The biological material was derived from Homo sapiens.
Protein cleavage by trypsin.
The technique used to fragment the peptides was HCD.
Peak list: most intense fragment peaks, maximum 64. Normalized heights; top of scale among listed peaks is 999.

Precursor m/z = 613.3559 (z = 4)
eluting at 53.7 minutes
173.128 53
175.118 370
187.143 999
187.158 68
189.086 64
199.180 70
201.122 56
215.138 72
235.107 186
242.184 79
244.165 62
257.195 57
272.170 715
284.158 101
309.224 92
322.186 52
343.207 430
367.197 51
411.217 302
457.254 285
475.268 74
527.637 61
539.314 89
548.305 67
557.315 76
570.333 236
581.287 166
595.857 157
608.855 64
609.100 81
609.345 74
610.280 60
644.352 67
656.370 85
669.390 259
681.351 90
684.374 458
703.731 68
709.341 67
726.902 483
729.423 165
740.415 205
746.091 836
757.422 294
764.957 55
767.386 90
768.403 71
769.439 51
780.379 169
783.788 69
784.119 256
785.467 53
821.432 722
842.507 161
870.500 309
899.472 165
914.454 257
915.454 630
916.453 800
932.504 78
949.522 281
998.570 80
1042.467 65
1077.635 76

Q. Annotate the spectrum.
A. 175.12 = y(1) | 343.21 = y(3) | 457.25 = y(4) | 570.33 = y(5) | 684.37 = y(6) | 821.43 = y(7) | 411.22 = y(7)^2+ | 949.52 = y(8) | 475.27 = y(8)^2+ | 539.31 = y(9)^2+ | 595.86 = y(10)^2+ | 669.39 = y(11)^2+ | 726.90 = y(12)^2+ | 527.64 = y(13)^3+ | 746.09 = y(19)^3+ | 783.79 = y(20)^3+ | 215.14 = b(2) | 757.42 = b(7) | 870.50 = b(8) | 557.32 = b(10)^2+ | 932.50 = y(8)-NH3 | 284.16 = b(3)-H2O | 548.31 = b(10)-H2O^2+ | 187.14 = a(2) | 729.42 = a(7) | 842.51 = a(8) | 608.86 = p-H2O^4+ | 609.10 = p-NH3^4+ | 173.13 = int LS-CO | 201.12 = int LS | 242.18 = int LK | 257.20 = int KK | 609.35 = p-NH3^4+ isotope

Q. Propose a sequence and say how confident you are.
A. TLSERGLLKDFLKKHNLNPAR, probability 99%

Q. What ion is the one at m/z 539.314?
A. The peak at m/z 539.314 belongs to y(9)^2+, i.e. the last 9 residues (KKHNLNPAR), charge 2+.